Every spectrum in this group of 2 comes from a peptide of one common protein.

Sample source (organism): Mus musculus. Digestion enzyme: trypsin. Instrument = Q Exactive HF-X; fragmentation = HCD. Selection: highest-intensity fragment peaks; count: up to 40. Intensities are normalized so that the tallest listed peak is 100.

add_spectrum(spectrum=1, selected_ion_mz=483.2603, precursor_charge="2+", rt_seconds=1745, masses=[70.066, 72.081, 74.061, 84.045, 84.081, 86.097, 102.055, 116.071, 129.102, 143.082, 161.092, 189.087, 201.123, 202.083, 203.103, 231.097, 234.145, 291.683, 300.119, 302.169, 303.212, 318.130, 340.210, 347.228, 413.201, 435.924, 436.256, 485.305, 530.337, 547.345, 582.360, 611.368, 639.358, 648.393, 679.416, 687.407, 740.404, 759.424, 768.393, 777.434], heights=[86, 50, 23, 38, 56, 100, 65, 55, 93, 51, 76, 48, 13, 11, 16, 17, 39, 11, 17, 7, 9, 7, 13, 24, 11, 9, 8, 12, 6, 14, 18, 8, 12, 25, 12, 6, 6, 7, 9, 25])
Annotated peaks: {"234.15": "y2+", "347.23": "y3+", "547.35": "y5+", "648.39": "y6+", "777.43": "y7+", "189.09": "b2+", "318.13": "b3+", "129.10": "y1-H2O+", "759.42": "y7-H2O+", "300.12": "b3-H2O+", "161.09": "a2+", "302.17": "int. TSI", "74.06": "T immonium", "84.05": "E-H2O immonium", "84.08": "K-NH3 immonium", "86.10": "L/I immonium", "102.06": "E immonium"}
Proposed peptide: STETSIISK, 99%

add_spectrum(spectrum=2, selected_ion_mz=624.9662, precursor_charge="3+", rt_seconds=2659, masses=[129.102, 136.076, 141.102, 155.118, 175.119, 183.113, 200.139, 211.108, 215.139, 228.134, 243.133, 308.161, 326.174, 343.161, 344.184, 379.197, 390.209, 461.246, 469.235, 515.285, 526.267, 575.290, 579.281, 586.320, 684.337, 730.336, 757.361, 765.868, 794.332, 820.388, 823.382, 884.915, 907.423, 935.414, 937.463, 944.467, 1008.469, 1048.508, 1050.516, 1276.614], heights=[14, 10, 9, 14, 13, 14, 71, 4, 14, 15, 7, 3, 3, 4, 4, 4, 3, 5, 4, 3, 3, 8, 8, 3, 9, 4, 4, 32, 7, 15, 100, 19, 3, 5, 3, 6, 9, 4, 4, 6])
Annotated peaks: {"175.12": "y1+", "390.21": "y3+", "461.25": "y4+", "575.29": "y5+", "820.39": "y8+", "935.41": "y9+", "1048.51": "y10+", "684.34": "y12++", "765.87": "y13++", "823.38": "y14++", "228.13": "b2+", "343.16": "b3+", "757.36": "y13-NH3++", "211.11": "b2-NH3+", "200.14": "a2+", "136.08": "Y immonium"}
Proposed peptide: NIDYYRLDGSTNAQSR, 99%

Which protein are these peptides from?
Transcriptional regulator ATRX (Atrx, Q61687).